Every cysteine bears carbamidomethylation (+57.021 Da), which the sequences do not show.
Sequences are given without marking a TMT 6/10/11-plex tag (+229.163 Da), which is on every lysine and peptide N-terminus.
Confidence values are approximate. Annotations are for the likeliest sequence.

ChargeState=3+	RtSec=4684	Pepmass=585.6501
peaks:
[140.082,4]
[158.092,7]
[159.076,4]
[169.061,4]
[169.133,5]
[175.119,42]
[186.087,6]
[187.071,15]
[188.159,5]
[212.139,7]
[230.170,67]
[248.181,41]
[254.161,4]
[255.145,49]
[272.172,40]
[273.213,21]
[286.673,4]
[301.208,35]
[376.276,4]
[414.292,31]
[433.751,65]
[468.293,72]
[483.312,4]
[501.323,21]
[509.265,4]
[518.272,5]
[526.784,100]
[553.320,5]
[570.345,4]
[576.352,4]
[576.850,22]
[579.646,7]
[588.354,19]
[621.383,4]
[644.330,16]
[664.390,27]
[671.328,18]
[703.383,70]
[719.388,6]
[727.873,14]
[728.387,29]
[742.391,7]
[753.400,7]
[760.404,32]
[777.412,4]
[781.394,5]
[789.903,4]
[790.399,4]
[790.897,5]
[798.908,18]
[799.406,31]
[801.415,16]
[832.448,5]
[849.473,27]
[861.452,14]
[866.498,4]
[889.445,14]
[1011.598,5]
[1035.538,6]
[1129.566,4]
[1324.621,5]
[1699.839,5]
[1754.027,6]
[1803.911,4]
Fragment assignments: 175.119 -> y1, 272.172 -> y2, 468.293 -> y4, 866.498 -> y8, 433.751 -> y8^2+, 526.784 -> y10^2+, 671.328 -> y13^2+, 727.873 -> y14^2+, 301.208 -> b1, 414.292 -> b2, 501.323 -> b3, 588.354 -> b4, 703.383 -> b5, 760.404 -> b6, 889.445 -> b7, 644.330 -> b11^2+, 742.391 -> b13^2+, 158.092 -> y1-NH3, 254.161 -> y2-H2O, 255.145 -> y2-NH3, 664.390 -> y6-NH3, 849.473 -> y8-NH3, 1035.538 -> y10-NH3, 518.272 -> y10-NH3^2+, 1324.621 -> y13-NH3, 483.312 -> b3-H2O, 570.345 -> b4-H2O, 273.213 -> a1, 861.452 -> a7, 579.646 -> precursor-H2O^3+, 159.076 -> internal GE-CO, 169.061 -> internal GE-H2O, 186.087 -> internal GQ, 187.071 -> internal GE, 230.170 -> cleaved tag
Proposed peptides:
1) ALSSDGEGQGRPVPR: almost certain
Mods: only the fixed ones; Molecular formula: C70[13C]4H124N23[15N]O25; Taxon: Homo sapiens; Precursor neutral mass: 1753.928 Da; Cleavage: one end was not made by the enzyme; Stretches of unproven order: G8-R11, P12-V13

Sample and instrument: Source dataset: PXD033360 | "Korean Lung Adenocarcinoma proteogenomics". Sample: Homo sapiens. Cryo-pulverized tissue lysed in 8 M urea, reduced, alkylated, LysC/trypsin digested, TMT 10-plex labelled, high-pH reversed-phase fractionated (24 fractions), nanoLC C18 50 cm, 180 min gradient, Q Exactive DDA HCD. Sample details: material: lung tissue; clinical group: never-smoker lung adenocarcinoma without EGFR or ALK alteration; extract: tryptic peptides, high-pH reversed-phase fraction, global proteome; fraction: 3. enzyme=trypsin. The instrument in this experiment was Q Exactive; ions were fragmented by HCD.